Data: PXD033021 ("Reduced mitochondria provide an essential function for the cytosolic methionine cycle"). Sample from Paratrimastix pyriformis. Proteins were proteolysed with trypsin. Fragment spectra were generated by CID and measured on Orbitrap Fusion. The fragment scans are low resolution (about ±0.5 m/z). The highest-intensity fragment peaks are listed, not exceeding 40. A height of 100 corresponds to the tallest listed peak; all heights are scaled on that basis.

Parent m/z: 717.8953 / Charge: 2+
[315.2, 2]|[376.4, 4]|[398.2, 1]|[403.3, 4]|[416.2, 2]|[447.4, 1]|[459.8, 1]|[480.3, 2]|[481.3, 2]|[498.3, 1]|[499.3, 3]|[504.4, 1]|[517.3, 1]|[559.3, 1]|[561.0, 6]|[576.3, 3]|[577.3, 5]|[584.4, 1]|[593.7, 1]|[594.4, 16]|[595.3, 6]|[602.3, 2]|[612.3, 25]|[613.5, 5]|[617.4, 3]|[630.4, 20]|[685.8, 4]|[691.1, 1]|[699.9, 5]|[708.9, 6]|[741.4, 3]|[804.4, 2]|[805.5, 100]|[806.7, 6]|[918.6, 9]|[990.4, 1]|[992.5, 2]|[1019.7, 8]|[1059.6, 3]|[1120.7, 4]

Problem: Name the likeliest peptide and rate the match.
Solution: NSLTTLPM(ox)GGAK(tmt) - 0.99

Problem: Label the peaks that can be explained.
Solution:
  315.2 b3
  376.4 y1
  398.2 b4-H2O
  403.3 y6^2+
  416.2 b4
  499.3 b5-H2O
  504.4 y3
  517.3 b5
  561.0 y9^2+
  602.3 a6
  612.3 b6-H2O
  617.4 y10^2+
  630.4 b6
  708.9 p-H2O^2+
  805.5 y6
  918.6 y7
  1019.7 y8
  1059.6 b11
  1120.7 y9

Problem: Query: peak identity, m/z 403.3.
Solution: The ion observed at m/z 403.3 is y6^2+. It represents the last 6 residues (PMGGAK), charge 2+.

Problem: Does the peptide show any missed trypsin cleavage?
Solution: None.